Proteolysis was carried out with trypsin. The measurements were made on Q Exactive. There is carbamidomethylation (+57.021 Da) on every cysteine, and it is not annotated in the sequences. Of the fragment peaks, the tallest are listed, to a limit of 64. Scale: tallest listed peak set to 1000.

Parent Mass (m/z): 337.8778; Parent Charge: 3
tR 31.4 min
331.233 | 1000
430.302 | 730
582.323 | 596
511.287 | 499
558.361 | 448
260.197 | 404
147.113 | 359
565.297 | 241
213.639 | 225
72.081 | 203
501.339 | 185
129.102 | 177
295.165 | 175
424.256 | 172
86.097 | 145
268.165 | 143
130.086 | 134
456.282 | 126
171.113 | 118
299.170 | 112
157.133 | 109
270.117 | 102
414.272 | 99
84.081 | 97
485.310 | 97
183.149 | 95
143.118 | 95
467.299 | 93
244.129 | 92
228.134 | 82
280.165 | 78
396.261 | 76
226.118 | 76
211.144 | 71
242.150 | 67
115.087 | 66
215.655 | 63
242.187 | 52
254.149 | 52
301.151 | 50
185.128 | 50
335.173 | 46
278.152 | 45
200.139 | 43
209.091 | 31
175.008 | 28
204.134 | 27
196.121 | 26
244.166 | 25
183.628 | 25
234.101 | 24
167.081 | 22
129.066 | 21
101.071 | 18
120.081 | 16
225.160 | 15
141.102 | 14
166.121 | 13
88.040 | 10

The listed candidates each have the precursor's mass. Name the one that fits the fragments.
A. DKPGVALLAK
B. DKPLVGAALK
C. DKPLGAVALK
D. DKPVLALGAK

Best fit: C
Matches (b and y ions) = 4 for A, 6 for B, 11 for C and 2 for D.

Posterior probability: 0.99
Fragment annotation:
- y3, 331.233
- y4, 430.302
- b6, 582.323
- b5, 511.287
- y6, 558.361
- y2, 260.197
- y1, 147.113
- b6-NH3, 565.297
- V immonium, 72.081
- y5, 501.339
- y1-H2O, 129.102
- b9-H2O^2, 424.256
- L/I immonium, 86.097
- internal-PLG, 268.165
- y1-NH3, 130.086
- internal-LG, 171.113
- internal-GAVA, 299.170
- internal-AL-CO, 157.133
- K-NH3 immonium, 84.081
- internal-PL-CO, 183.149
- internal-LG-CO, 143.118
- b2, 244.129
- internal-GAV, 228.134
- internal-KPLG, 396.261
- b2-H2O, 226.118
- internal-PL, 211.144
- internal-LGA, 242.150
- y4^2, 215.655
- y2-H2O, 242.187
- internal-AL, 185.128
- internal-GA, 129.066
- internal-GA-CO, 101.071
- y3^2, 166.121
- a1, 88.040